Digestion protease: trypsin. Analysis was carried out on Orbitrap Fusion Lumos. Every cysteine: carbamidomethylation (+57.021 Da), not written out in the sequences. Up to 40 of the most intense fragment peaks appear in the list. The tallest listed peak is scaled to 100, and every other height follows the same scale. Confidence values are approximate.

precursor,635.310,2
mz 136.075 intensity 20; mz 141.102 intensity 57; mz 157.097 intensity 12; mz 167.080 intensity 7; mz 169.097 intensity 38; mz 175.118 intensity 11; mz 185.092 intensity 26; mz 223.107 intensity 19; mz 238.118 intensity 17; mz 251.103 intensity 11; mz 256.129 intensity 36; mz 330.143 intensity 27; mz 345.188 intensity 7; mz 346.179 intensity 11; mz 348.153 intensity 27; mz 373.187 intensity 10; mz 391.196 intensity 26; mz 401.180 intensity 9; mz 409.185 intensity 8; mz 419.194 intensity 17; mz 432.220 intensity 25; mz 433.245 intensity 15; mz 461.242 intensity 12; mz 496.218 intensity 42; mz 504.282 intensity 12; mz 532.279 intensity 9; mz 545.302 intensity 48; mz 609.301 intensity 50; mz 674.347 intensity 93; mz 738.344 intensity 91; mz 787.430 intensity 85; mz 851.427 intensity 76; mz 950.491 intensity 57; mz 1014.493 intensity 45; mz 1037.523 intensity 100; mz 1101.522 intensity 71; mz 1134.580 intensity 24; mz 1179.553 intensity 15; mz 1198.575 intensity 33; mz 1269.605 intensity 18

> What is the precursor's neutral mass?
Result 1268.605 Da; calc: (m/z − 1.00728) × 2.

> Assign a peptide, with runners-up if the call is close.
APSYLEISSM[Oxidation]R
Certainty: secure

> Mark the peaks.
175.12 y1, 409.19 y3, 496.22 y4, 609.30 y5, 738.34 y6, 851.43 y7, 1014.49 y8, 1101.52 y9, 1198.58 y10, 169.10 b2, 256.13 b3, 419.19 b4, 532.28 b5, 345.19 y3-64, 432.22 y4-64, 545.30 y5-64, 674.35 y6-64, 787.43 y7-64, 950.49 y8-64, 1037.52 y9-64, 1134.58 y10-64, 238.12 b3-18, 401.18 b4-18, 141.10 a2, 391.20 a4, 504.28 a5, 1269.61 p, 157.10 internal PS-28, 167.08 internal PS-18, 185.09 internal PS, 223.11 internal SY-28, 251.10 internal SY, 330.14 internal PSY-18, 348.15 internal PSY, 461.24 internal PSYL, 136.08 imm(Y)

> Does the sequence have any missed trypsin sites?
Missed cleavages: none.

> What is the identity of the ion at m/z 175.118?
The ion y1 gives the peak at m/z 175.118; it corresponds to the last residue (R), charge 1+.